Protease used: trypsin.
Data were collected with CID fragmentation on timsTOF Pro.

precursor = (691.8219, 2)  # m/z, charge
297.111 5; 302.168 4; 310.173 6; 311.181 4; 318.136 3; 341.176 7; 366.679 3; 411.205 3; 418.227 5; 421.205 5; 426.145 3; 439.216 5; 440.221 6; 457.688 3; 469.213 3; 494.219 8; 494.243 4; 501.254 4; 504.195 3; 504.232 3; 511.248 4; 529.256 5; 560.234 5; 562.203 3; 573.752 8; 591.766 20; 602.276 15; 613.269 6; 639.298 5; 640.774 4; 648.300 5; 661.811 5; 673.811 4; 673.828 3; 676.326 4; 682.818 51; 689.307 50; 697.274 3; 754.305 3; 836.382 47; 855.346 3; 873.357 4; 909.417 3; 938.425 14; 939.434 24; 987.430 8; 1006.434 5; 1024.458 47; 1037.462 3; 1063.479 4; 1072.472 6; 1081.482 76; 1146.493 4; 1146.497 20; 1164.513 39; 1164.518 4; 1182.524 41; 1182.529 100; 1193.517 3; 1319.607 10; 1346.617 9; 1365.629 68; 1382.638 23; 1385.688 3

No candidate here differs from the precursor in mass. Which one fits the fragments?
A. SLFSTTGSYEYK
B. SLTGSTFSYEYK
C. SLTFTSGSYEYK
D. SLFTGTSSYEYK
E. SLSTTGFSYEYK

Candidate B: SLTGSTFSYEYK.

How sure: confident
Matched peaks:
y2: 310.173
y3: 439.216
y4: 602.276
y5: 689.307
y6: 836.382
y7++: 469.213
y8: 1024.458
y9: 1081.482
y10: 1182.529
y10++: 591.766
y11++: 648.300
b3: 302.168
y3-H2O: 421.205
y8-H2O: 1006.434
y9-H2O: 1063.479
y10-H2O: 1164.518
y11-H2O++: 639.298
b4-H2O: 341.176
b6-H2O: 529.256
b7-H2O: 676.326
prec-H2O++: 682.818
prec: 1382.638